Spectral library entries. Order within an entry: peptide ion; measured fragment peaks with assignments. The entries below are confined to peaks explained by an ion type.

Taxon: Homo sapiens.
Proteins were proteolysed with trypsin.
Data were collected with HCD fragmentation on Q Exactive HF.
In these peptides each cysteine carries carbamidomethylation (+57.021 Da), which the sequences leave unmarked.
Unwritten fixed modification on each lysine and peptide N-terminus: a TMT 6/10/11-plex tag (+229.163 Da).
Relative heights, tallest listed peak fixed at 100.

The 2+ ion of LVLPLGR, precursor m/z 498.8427
112.087 [14](Imm-R-NH3) 158.093 [27](y1-NH3) 175.119 [61](y1) 183.149 [34](LP-CO internal) 211.144 [23](LP internal) 215.114 [15](y2-NH3) 230.170 [100](intact tag) 232.141 [11](y2) 268.166 [12](PLG internal) 315.259 [27](a1)
328.198 [9](y3-NH3) 343.254 [64](b1) 414.328 [11](a2) 425.251 [38](y4-NH3) 442.277 [36](y4) 442.323 [82](b2) 555.363 [14](y5) 555.407 [94](b3) 652.460 [7](b4) 654.430 [23](y6)
Est. probability: 99%

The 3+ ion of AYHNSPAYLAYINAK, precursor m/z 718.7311
110.072 [36](Imm-H) 136.076 [44](Imm-Y) 141.102 [10](PA-CO internal) 169.097 [26](PA internal) 230.170 [74](intact tag) 301.168 [18](b3 2+) 301.207 [15](b1) 332.161 [16](PAY internal) 358.190 [46](b4 2+) 376.276 [55](y1)
392.701 [46](b5-H2O 2+) 401.706 [100](b5 2+) 441.227 [14](b6-H2O 2+) 447.313 [39](y2) 450.232 [37](b6 2+) 464.271 [35](b2) 477.237 [12](b7-NH3 2+) 485.751 [100](b7 2+) 561.356 [78](y3) 567.283 [40](b8 2+)
573.335 [14](a3) 601.330 [42](b3) 623.825 [12](b9 2+) 674.440 [39](y4) 715.373 [34](b4) 774.410 [13](a5) 784.394 [12](b5-H2O) 802.405 [44](b5) 837.504 [27](y5) 908.541 [21](y6)
Est. probability: 99%